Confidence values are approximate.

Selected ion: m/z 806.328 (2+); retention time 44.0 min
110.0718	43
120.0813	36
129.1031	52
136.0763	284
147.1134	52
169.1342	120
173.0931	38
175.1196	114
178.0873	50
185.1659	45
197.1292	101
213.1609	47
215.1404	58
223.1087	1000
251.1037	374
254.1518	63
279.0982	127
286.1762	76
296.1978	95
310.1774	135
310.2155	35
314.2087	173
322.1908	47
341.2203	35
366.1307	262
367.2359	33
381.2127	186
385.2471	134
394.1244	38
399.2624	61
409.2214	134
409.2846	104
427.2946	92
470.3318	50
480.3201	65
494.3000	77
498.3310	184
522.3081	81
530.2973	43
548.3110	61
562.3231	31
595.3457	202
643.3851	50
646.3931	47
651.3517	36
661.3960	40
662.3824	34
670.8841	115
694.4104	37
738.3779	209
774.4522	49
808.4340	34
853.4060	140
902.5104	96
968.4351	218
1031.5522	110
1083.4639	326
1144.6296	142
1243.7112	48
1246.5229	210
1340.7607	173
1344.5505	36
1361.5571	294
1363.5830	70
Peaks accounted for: {"y1 +R": 175.1196, "y2 +F": 322.1908, "y3 +S": 409.2214, "y4 +I": 522.3081, "y5 +E": 651.3517, "y6 +S": 738.3779, "y7 +D": 853.4060, "y8 +D": 968.4351, "y9 +D": 1083.4639, "y10 +Y": 1246.5229, "y11 +D": 1361.5571, "b2 +SY": 251.1037, "b3 +D": 366.1307, "a2": 223.1087, "internal-YD": 279.0982, "internal-DYD": 394.1244, "imm(F)": 120.0813, "imm(Y)": 136.0763}
Candidate: SYDYDDDSEISFR [near certain]
Chemical formula: C69H94N16O29
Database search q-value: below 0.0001
Protein: ATP-dependent RNA helicase MSS116, mitochondrial (MSS116, P15424)
Position in protein: 606-618

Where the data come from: This sample is of Saccharomyces cerevisiae origin. The proteins were cleaved with trypsin. The fragments were produced by HCD.